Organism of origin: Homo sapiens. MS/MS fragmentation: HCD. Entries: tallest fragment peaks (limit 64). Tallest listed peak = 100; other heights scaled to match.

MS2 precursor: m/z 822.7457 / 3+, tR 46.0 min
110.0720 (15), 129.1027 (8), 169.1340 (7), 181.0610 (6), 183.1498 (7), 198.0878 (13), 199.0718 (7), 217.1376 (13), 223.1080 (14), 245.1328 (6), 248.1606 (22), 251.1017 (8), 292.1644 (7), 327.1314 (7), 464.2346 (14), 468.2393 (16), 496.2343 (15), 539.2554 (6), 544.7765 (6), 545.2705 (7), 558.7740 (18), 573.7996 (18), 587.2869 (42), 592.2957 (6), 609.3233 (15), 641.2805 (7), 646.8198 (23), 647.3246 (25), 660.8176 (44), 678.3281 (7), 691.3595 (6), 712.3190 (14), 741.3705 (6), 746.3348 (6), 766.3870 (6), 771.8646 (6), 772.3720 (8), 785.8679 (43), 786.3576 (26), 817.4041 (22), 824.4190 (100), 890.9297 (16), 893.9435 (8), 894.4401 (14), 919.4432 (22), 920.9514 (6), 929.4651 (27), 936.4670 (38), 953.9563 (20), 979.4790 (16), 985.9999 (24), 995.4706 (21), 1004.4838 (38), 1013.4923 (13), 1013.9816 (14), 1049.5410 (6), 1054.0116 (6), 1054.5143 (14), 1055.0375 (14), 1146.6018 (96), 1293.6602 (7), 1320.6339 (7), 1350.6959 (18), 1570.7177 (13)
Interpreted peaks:
248.16,y2
464.23,y4
592.30,y5
691.36,y6
936.47,y9
1049.54,y10
1146.60,y11
573.80,y11²⁺
1293.66,y12
1350.70,y13
893.94,y17²⁺
929.47,y18²⁺
986.00,y19²⁺
1054.51,y20²⁺
741.37,y21³⁺
245.13,b2
496.23,b4
609.32,b5
979.48,b9
558.77,b10²⁺
587.29,b11²⁺
1320.63,b12
660.82,b12²⁺
129.10,y1-H2O
919.44,y9-NH3
920.95,y18-NH3²⁺
217.14,a2
468.24,a4
110.07,Imm-H
894.44,y17²⁺ isotope
Call: LMNHLAGQNHGFPLGSTVQSETK (prob. 0.99)
Chemical formula: C106H168N32O34S
Calculated mass: 2465.2121 Da
Cleavages seen: 15 of 22
Neutral mass: 2465.215 Da